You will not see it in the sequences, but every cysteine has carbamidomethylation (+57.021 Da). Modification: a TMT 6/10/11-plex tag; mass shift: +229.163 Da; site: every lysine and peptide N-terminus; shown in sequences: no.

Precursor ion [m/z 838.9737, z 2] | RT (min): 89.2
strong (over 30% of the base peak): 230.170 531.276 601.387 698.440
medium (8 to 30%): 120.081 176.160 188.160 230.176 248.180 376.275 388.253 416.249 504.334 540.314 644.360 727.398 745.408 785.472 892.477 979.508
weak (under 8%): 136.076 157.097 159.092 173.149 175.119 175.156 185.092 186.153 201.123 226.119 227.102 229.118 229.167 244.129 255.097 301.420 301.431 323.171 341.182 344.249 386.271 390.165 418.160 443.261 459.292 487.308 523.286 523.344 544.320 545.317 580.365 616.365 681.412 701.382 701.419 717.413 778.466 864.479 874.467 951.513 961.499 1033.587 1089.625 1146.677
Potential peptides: {"WDLTFSPPQK": "99%"}
Mods: only the fixed ones | Molecular formula: C74[13C]8H123N15[15N]2O20 | Calculated mass: 1675.9339 Da | Error: -0.6 ppm | Bonds covered: 9 of 9 | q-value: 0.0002 | Protein: Junctophilin-3 (Jph3, Q9ET77) | Protein positions: 689-698 | Order not fixed by the main ion series: none
Annotation: 120.081 [immonium F]; 157.097 [int. SP-CO]; 159.092 [immonium W]; 185.092 [int. SP]; 201.123 [int. DL-CO]; 226.119 [int. PQ]; 229.118 [int. DL]; 230.170 [whole tag]; 323.171 [int. PPQ]; 376.275 [y1]; 388.253 [a1]; 416.249 [b1]; 487.308 [y2-NH3]; 504.334 [y2]; 531.276 [b2]; 601.387 [y3]; 616.365 [a3]; 644.360 [b3]; 681.412 [y4-NH3]; 698.440 [y4]; 717.413 [a4]; 727.398 [b4-H2O]; 745.408 [b4]; 785.472 [y5]; 864.479 [a5]; 874.467 [b5-H2O]; 892.477 [b5]; 951.513 [a6]; 961.499 [b6-H2O]; 979.508 [b6]; 1033.587 [y7]; 1146.677 [y8]

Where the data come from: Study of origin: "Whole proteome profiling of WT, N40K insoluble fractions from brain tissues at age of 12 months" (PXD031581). organism=Mus musculus. Sample details: run type: fraction series; material: hippocampus; time: 12 months of age; extract: RIPA-insoluble fraction (8 M urea, 2% SDS); tmt mix: wild type and N40K transgenic; fraction: 28. Digestion protease: trypsin. Acquisition details: instrument Q Exactive HF, fragmentation HCD.